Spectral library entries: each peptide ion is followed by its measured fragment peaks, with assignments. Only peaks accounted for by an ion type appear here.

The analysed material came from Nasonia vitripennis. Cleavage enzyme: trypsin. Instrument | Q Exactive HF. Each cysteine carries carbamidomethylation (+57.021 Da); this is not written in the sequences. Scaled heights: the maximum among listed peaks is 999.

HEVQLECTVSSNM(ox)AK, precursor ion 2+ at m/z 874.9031
267.108[999] [b(2)]
842.902[990] [prec-CH4SO(2+)]
366.178[447] [b(3)]
348.167[354] [b(3)-H2O]
129.102[343] [y(1)-H2O]
1482.700[333] [y(13)]
494.237[329] [b(4)]
1255.571[311] [y(11)]
1418.700[310] [y(13)-CH4SO]
239.114[309] [a(2)]
653.291[288] [y(6)]
607.321[276] [b(5)]
249.098[267] [b(2)-H2O]
1078.493[263] [b(9)-H2O]
1383.634[248] [y(12)]
1013.442[227] [y(9)]
1142.493[214] [y(10)]
1191.574[206] [y(11)-CH4SO]
736.361[204] [b(6)]
866.399[189] [prec-NH3(2+)]
589.295[161] [y(6)-CH4SO]
218.150[105] [y(2)]
147.113[102] [y(1)]
1319.630[101] [y(12)-CH4SO]
853.418[89] [y(8)]
789.407[86] [y(8)-CH4SO]
1096.507[75] [b(9)]
1611.744[73] [y(14)]
566.261[71] [y(5)]
579.324[63] [a(5)]
Certainty: 99%

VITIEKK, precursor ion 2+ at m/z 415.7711
185.165[999] [a(2)]
86.097[901] [immonium L/I]
72.081[478] [immonium V]
129.102[451] [y(1)-H2O]
618.383[431] [y(5)]
84.081[262] [immonium K-NH3]
213.160[220] [b(2)]
147.113[153] [y(1)]
275.208[152] [y(2)]
240.134[126] [int EK-H2O]
404.249[103] [y(3)]
215.138[100] [int IT]
130.086[95] [y(1)-NH3]
187.145[74] [int IT-CO]
344.182[73] [int TIE]
517.335[65] [y(4)]
197.128[55] [int IT-H2O]
386.240[54] [y(3)-H2O]
258.146[48] [int EK]
366.232[44] [y(6)(2+)]
731.464[39] [y(6)]
406.765[38] [prec-H2O(2+)]
309.696[19] [y(5)(2+)]
Certainty: 99%

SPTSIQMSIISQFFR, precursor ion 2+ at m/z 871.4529
1256.643[999] [y(10)]
1128.584[806] [y(9)]
997.548[663] [y(8)]
120.081[582] [immonium F]
355.160[505] [b(4)-H2O]
797.431[447] [y(6)]
201.123[397] [int SI]
1456.773[386] [y(12)]
684.348[343] [y(5)]
175.119[319] [y(1)]
468.244[289] [b(5)-H2O]
185.092[276] [b(2)]
1369.721[270] [y(11)]
373.172[214] [b(4)]
1557.809[199] [y(13)]
157.097[194] [a(2)]
910.508[187] [y(7)]
458.257[165] [a(5)]
1239.617[144] [y(10)-NH3]
268.130[90] [b(3)-H2O]
486.258[87] [b(5)]
286.142[87] [b(3)]
173.128[85] [int SI-CO]
614.314[78] [b(6)]
183.112[75] [int SI-H2O]
Certainty: 99%

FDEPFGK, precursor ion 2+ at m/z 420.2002
120.081[999] [immonium F]
448.255[205] [y(4)]
129.102[204] [y(1)-H2O]
70.066[186] [immonium P]
235.107[132] [a(2)]
263.102[129] [b(2)]
84.081[128] [immonium K-NH3]
204.134[106] [y(2)]
147.112[88] [y(1)]
559.287[74] [y(5)-H2O]
130.086[55] [y(1)-NH3]
84.045[49] [immonium E-H2O]
351.201[48] [y(3)]
577.295[39] [y(5)]
692.324[37] [y(6)]
102.055[35] [immonium E]
88.040[21] [immonium D]
Certainty: 99%